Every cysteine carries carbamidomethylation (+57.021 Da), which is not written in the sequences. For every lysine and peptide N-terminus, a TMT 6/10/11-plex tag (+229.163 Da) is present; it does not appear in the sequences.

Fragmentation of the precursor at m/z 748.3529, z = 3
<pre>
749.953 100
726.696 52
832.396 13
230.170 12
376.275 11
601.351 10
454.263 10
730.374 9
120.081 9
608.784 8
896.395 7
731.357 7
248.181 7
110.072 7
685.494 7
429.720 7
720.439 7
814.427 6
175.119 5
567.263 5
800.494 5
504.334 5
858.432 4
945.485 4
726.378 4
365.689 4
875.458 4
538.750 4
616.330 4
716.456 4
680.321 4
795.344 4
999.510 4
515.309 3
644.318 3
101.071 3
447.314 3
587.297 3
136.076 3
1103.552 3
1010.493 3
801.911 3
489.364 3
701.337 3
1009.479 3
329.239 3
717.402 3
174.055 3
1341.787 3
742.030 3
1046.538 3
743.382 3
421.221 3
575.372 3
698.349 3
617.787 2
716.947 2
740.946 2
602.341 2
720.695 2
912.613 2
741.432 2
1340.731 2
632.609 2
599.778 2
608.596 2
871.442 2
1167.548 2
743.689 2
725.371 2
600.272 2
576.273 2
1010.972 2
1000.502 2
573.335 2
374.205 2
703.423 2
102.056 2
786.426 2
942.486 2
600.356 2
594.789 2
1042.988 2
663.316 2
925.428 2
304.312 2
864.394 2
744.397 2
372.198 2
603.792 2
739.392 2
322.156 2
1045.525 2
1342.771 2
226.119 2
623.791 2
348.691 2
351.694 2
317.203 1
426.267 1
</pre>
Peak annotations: y1+ 175.119; y2+ 322.156; y3+ 421.221; y5+ 680.321; y6+ 795.344; y7+ 896.395; y8+ 1009.479; y10+ 1167.548; b1+ 317.203; b2+ 454.263; b4+ 730.374; b4++ 365.689; b5+ 858.432; b5++ 429.720; b6++ 538.750; b7++ 567.263; b8++ 617.787; y7-CH4SO+ 832.396; y8-CH4SO+ 945.485; y10-CH4SO+ 1103.552; b8-H2O++ 608.784; a2+ 426.267; a3+ 573.335; imm(Q) 101.071; imm(E) 102.056; imm(H) 110.072; imm(F) 120.081; cleaved tag 230.170
ID: SHFEQW[Dioxidation]GTLTDCVVM[Oxidation]R
How sure: fairly confident, 90%
Close rivals: none in contention
Calculated monoisotopic mass: 2242.0350 Da
Mass error: +0.8 ppm
Share of listed intensity explained: 28%
Protein: Heterogeneous nuclear ribonucleoprotein A1 (Hnrnpa1, P04256)
Location: 32-47
Order not shown by the fragments: F3-E4, C12-V13

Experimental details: The sample was taken from Rattus norvegicus. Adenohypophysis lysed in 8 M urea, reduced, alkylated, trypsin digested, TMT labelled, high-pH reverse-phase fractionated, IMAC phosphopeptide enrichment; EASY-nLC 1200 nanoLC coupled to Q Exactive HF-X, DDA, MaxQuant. Conditions of this sample: material: adenohypophysis; multiplexed conditions: negative control and GnRH (gonadorelin) treated. The proteins underwent trypsin digestion. Fragmentation mode: HCD.